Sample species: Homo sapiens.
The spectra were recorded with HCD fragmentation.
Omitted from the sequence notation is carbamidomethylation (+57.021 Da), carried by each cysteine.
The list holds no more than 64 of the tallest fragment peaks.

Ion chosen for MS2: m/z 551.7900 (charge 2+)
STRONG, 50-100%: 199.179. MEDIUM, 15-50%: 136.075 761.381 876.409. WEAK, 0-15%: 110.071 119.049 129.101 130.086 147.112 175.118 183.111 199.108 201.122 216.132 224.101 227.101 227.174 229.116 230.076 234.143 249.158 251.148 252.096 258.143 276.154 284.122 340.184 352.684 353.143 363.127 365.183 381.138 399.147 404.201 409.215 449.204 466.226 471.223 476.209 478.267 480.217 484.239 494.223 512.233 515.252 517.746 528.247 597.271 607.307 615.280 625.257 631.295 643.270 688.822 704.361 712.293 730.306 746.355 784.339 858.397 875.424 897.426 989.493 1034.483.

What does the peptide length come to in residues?
10 residues long.

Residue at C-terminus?
The residue is lysine (K).

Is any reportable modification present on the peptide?
Yes, namely deamidation on N3.

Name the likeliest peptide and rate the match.
LIN(deam)GPEIMSK (confidence 0.99)

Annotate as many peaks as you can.
199.179 (a2), 876.409 (y8), 761.381 (y7), 365.183 (y3), 227.174 (b2), 478.267 (y4), 858.397 (y8-H2O), 704.361 (y6), 234.143 (y2), 129.101 (y1-H2O), 340.184 (int PEI), 227.101 (int PE), 147.112 (y1), 352.684 (y6^2), 130.086 (y1-NH3), 399.147 (int N(deam)GPE), 284.122 (int GPE), 199.108 (int PE-CO), 216.132 (y2-H2O), 989.493 (y9), 607.307 (y5), 201.122 (int IN(deam)-CO), 471.223 (int PEIM), 229.116 (int IN(deam))